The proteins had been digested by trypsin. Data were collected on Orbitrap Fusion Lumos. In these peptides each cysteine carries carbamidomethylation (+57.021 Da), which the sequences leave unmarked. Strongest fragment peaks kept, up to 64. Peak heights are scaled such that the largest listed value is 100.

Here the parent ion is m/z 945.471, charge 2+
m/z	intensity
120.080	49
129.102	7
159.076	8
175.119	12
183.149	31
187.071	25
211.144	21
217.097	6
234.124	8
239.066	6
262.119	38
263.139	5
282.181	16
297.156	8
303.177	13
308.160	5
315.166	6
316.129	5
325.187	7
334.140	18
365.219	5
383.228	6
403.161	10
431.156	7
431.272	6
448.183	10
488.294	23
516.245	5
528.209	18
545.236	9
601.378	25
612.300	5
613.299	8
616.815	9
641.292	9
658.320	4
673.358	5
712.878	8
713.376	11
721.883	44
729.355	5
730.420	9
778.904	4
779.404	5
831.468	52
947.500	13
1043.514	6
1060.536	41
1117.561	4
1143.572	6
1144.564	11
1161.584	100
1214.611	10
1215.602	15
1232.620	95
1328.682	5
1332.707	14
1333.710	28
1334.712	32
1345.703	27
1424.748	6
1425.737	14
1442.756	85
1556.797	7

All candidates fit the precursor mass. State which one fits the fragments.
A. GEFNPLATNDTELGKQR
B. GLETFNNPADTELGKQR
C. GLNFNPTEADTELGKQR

Best fit: A

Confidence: very strong
Identified fragments: {"y10": 1161.584, "y11": 1232.620, "y13": 1442.756, "y7": 831.468, "Imm-F": 120.080, "y13^2": 721.883, "y9": 1060.536, "internal FN": 262.119, "internal PL-CO": 183.149, "y12": 1345.703, "y5": 601.378, "b2": 187.071, "y4": 488.294, "internal PL": 211.144, "b3": 334.140, "b5-NH3": 528.209, "internal PLA": 282.181, "y11-NH3": 1215.602, "y13-NH3": 1425.737, "y2": 303.177, "y1": 175.119, "y13-NH3^2": 713.376, "y10-NH3": 1144.564, "y11-H2O": 1214.611, "b4": 448.183, "y11^2": 616.815, "y6": 730.420, "b6-NH3": 641.292, "b5": 545.236, "internal FN-CO": 234.124, "y13-H2O^2": 712.878, "a2": 159.076, "y14": 1556.797, "internal NPL": 325.187, "b4-NH3": 431.156, "y9-NH3": 1043.514, "y10-H2O": 1143.572, "y13-H2O": 1424.748, "y3": 431.272, "internal PLAT": 383.228, "b3-H2O": 316.129, "y12^2": 673.358, "b7": 729.355, "y14^2 isotope": 779.404, "internal PLATND": 612.300, "y12-NH3": 1328.682, "y14^2": 778.904, "b6": 658.320}